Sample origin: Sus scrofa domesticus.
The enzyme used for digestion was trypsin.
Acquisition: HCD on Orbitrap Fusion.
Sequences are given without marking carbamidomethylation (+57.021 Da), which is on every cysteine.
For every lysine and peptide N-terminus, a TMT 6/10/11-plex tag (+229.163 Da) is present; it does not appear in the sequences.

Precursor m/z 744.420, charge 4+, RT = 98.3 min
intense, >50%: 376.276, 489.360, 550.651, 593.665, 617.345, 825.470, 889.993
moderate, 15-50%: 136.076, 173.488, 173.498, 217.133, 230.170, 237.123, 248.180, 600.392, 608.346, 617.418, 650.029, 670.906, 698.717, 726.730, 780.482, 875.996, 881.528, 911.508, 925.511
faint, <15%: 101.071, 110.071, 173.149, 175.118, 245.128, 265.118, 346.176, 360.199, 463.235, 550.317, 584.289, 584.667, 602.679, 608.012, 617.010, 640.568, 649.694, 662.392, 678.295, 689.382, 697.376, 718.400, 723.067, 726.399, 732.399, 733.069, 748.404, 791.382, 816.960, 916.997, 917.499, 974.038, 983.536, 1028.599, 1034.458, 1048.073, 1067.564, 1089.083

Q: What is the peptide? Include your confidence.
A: LRPGSGGEKPPDEAPFTYQLK
Estimated confidence: confident

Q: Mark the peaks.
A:
376.28 → y1 +K
489.36 → y2 +L
617.42 → y3 +Q
780.48 → y4 +Y
881.53 → y5 +T
1028.60 → y6 +F
726.73 → y15^3
670.91 → b9^2
825.47 → b12^2 +PPD
550.65 → b12^3
889.99 → b13^2 +E
593.67 → b13^3
925.51 → b14^2 +A
617.35 → b14^3
974.04 → b15^2 +P
649.69 → b15^3
698.72 → b16^3 +F
732.40 → b17^3 +T
600.39 → y3-17
662.39 → b9-17^2
816.96 → b12-17^2
917.00 → b14-17^2
1089.08 → b17-18^2
217.13 → internal-PF-28
237.12 → internal-TY-28
245.13 → internal-PF
265.12 → internal-TY
346.18 → internal-PFT
101.07 → Imm-Q
136.08 → Imm-Y
230.17 → intact tag
650.03 → b15^3 iso1
917.50 → b14-17^2 iso1
Likely also present: M(ox)EGDLNEMEIQLSHANR (3+, m/z 744.69): y1 175.12, y3 360.20, y5 584.29, b4 678.30, y6 697.38, b5 791.38, y9 1067.56